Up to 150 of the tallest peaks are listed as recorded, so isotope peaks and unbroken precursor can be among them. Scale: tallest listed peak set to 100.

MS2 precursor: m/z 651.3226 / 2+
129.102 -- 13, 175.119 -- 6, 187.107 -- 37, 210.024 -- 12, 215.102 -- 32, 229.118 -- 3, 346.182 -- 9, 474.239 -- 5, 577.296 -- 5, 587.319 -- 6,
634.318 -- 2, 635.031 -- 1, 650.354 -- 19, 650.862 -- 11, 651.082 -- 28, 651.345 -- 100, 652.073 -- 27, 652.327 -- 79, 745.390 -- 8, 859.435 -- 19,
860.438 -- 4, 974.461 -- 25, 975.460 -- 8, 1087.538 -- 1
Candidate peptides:
- DVIDNGTLQGNR: near certain
Elemental formula: C52H88N18O21; Matched intensity: 36%; Backbone bonds with an ion: 8 of 11; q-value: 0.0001; Protein: Thymidylate synthase (thyA, Q88CN9); Position in protein: 10-21; Precursor neutral mass: 1300.631 Da; Stretches of unproven order: D1-V2, G6-T7, G10-N11
Labelled peaks:
175.119	y1
346.182	y3
474.239	y4
587.319	y5
745.390	y7
859.435	y8
974.461	y9
1087.538	y10
215.102	b2
187.107	a2
229.118	internal ID
860.438	y8 M+1
975.460	y9 M+1

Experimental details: The sample material stems from Pseudomonas putida KT2440. Sample details: strain: PaW85 (KT2440 isogenic); material: whole cells; genotype: rluA deletion; medium: M9 glucose + casamino acids; time: mid-log phase. Proteins were subjected to digestion with trypsin. Spectrometer: LTQ Orbitrap XL.